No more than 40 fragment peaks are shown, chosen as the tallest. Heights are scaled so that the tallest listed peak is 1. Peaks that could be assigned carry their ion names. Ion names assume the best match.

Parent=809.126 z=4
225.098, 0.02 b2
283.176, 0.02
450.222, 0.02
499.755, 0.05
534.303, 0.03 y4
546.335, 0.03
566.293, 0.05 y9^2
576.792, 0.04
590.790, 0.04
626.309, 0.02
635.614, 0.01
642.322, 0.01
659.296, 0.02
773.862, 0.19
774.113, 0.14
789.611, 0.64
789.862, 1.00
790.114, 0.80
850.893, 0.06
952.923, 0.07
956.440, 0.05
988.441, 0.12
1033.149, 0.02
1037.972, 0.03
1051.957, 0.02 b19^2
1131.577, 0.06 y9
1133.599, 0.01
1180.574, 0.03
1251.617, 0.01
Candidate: HSAGEEGQRKESGFWAESEPDEQKPYVR
Estimated probability: 60%

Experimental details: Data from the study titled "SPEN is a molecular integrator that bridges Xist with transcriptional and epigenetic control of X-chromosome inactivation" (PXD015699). Sampled organism(s): Mus musculus. Sample details: material: nuclear extract; extract: GFP-trap immunoprecipitate. Proteins were cut into peptides with trypsin. Fragment spectra were generated by HCD and measured on Q Exactive HF-X.